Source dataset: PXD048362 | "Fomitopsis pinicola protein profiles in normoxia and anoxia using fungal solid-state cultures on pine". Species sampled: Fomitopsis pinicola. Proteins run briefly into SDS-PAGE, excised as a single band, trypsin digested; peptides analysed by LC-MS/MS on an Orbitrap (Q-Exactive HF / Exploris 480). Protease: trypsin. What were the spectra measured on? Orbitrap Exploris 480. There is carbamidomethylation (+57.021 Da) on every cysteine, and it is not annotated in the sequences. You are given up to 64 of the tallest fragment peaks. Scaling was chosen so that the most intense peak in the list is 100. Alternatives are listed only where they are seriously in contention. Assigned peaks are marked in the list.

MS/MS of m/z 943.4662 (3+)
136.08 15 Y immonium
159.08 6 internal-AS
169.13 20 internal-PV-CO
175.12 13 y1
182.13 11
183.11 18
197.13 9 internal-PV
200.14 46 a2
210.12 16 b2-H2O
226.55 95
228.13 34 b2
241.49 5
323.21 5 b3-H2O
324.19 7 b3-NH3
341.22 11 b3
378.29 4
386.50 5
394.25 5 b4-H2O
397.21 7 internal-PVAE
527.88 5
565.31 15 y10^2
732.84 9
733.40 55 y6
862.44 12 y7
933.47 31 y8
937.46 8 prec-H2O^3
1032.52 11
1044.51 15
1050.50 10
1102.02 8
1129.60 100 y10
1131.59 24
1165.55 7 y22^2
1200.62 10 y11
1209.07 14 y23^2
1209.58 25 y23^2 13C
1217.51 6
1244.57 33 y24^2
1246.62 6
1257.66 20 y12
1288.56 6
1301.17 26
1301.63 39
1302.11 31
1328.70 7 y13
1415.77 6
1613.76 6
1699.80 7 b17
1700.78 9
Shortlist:
1. QVIASQDNAVYTTSAGAPVAEPYAVQR plus a sodium ion in place of a proton (+21.982 Da), site not determined (0.40)
2. something else (0.60)
Observed mass: 2827.377 Da